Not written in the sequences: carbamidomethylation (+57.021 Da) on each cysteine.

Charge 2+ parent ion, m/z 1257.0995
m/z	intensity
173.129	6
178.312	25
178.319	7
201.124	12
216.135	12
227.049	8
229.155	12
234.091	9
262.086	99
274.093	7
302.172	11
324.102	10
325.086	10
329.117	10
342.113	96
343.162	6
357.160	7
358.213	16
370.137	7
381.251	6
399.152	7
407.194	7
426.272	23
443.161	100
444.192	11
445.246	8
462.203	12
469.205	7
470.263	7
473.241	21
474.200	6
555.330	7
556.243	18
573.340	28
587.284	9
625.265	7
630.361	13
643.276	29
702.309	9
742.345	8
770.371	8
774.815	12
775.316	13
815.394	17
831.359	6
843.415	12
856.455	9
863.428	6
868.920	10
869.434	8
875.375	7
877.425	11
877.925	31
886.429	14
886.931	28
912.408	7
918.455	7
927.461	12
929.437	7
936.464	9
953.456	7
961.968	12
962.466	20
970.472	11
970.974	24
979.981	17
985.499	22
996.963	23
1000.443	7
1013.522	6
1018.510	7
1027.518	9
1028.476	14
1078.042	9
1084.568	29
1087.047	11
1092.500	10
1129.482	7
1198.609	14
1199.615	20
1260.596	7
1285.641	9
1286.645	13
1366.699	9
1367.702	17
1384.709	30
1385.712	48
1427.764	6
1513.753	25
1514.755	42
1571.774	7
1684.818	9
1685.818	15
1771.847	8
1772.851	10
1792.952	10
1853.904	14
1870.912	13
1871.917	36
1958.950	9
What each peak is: 342.113 [y2+], 443.161 [y3+], 556.243 [y4+], 643.276 [y5+], 742.345 [y6+], 1000.443 [y9+], 1129.482 [y10+], 216.135 [b2+], 426.272 [b4+], 573.340 [b5+], 630.361 [b6+], 856.455 [b8+], 985.499 [b9+], 1084.568 [b10+], 1198.609 [b11+], 1285.641 [b12+], 1384.709 [b13+], 1513.753 [b14+], 1684.818 [b16+], 1771.847 [b17+], 886.429 [b17++], 1870.912 [b18+], 324.102 [y2-H2O+], 625.265 [y5-H2O+], 555.330 [b5-H2O+], 1366.699 [b13-H2O+], 877.425 [b17-H2O++], 1853.904 [b18-NH3+], 970.472 [b19-H2O++], 970.974 [b19-NH3++], 1078.042 [b21-NH3++], 173.129 [internal SI-CO], 201.124 [internal SI], 234.091 [internal TC-CO], 262.086 [internal TC], 302.172 [internal SIT], 343.162 [internal EVN], 358.213 [internal PIF], 445.246 [internal SPIF], 462.203 [internal SITC], 886.931 [b17++ isotope], 1199.615 [b11+ isotope], 1286.645 [b12+ isotope], 1385.712 [b13+ isotope], 1514.755 [b14+ isotope], 1685.818 [b16+ isotope], 1772.851 [b17+ isotope]
Assignment: KSPIFGPEEVNSVEGNSVSITCY - almost certain
Molecular formula: C109H169N27O39S | Calculated monoisotopic mass: 2512.1792 Da | Backbone bonds with an ion: 17 of 22 | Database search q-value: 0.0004 | Protein: Polymeric immunoglobulin receptor (PIGR, P01833) | Taxon: Homo sapiens | Neutral mass: 2512.184 Da | Cleavage: one end was not made by the enzyme | Residues the ladder does not order: K1-S2, P3-I4, P7-E8, G15-N16, C22-Y23

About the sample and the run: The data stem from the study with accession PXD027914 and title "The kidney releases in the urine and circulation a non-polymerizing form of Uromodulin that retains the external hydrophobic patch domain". Species of origin: Homo sapiens. Sample conditions: method: Orbitrap Fusion Lumos, chymotrypsin digest, EThcD. The proteins underwent chymotrypsin digestion. Method used for fragmentation: HCD.